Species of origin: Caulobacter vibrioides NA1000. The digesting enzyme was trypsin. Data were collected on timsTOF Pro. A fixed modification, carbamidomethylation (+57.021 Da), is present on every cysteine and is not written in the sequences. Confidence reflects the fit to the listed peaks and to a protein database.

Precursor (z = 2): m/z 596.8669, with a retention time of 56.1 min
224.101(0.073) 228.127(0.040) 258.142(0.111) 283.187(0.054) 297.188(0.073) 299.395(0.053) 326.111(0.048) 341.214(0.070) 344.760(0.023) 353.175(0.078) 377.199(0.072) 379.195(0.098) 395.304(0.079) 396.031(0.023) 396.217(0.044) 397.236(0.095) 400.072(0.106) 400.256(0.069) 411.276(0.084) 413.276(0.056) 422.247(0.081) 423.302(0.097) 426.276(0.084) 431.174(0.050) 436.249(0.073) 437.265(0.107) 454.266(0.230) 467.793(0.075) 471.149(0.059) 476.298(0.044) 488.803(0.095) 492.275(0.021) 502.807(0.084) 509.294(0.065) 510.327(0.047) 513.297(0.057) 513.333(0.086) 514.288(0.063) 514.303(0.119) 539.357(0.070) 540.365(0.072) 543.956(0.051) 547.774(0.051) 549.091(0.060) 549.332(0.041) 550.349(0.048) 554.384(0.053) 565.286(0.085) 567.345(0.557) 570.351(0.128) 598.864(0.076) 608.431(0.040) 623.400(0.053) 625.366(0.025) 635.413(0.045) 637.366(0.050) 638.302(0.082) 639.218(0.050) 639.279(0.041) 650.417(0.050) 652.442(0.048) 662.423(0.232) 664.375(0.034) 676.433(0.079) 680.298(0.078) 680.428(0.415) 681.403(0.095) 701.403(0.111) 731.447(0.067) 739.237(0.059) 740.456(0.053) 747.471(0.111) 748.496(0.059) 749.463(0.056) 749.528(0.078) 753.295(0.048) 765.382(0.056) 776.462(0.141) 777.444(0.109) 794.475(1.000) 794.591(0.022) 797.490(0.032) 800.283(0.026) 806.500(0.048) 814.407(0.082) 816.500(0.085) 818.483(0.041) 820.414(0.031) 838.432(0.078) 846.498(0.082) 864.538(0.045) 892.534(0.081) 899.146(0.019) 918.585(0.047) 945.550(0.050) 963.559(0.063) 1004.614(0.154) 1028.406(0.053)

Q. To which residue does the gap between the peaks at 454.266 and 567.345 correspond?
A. Measured gap 113.079 versus residue mass 113.084: a match to leucine or isoleucine (L/I).

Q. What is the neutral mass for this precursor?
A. The value is 1191.719 Da, the product of (m/z − 1.00728) and 2.

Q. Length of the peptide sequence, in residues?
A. The peptide has 12 residues.

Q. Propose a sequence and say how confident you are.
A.
#1 IGSPVLLNPIAV	0.99

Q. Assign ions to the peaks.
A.
ion	m/z
b3	258.142
internal LLN	341.214
b5-18	436.249
b5	454.266
y5	513.297
b6-18	549.332
b6	567.345
b7-18	662.423
b7	680.428
b8-18	776.462
b8-17	777.444
b8	794.475
b10	1004.614

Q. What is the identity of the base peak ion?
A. For m/z 794.475, the assignment is b8: the first 8 residues (IGSPVLLN), charge 1+.

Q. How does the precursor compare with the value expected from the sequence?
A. Error in ppm: -2.9 (calculated m/z 596.8686).